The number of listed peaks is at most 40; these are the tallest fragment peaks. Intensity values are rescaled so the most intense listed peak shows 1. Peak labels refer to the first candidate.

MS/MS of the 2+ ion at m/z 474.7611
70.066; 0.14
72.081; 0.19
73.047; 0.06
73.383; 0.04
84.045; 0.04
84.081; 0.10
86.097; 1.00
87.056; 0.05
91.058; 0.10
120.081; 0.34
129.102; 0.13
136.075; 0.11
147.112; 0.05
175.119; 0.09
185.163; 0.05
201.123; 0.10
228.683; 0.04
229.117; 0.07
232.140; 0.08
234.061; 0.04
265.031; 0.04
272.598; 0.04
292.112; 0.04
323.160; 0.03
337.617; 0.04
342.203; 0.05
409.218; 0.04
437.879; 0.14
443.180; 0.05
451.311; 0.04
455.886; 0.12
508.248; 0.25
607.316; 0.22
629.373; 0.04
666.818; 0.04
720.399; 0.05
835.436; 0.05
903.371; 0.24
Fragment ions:
immonium V 72.08
immonium E-H2O 84.05
immonium L/I 86.10
immonium F 120.08
y1 175.12
a2 201.12
b2 229.12
y2 232.14
b3 342.20
y4 508.25
y5 607.32
y6 720.40
y7 835.44
Putative peptide: LDIVFEGR
Match confidence: 99%
Modifications: none | Matched intensity: 59% | Cleavage: one end was not made by the enzyme | Stretches of unproven order: F5-E6

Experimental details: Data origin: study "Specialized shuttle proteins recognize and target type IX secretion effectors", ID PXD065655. Derived from Flavobacterium johnsoniae. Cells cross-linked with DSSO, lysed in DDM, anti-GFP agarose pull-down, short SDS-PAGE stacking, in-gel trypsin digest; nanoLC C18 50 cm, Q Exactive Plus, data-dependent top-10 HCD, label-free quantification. Experimental condition: strain: CJ1827 (streptomycin-resistant derivative of ATCC 17061); material: cell lysate; medium: Casitone Yeast Extract (CYE); extract: anti-GFP co-immunoprecipitation after DSSO cross-linking. The protein sample was treated with trypsin for digestion. The peptides were measured on Q Exactive Plus. Multiply charged fragments may be listed at their singly charged m/z, since the data were charge-deconvoluted.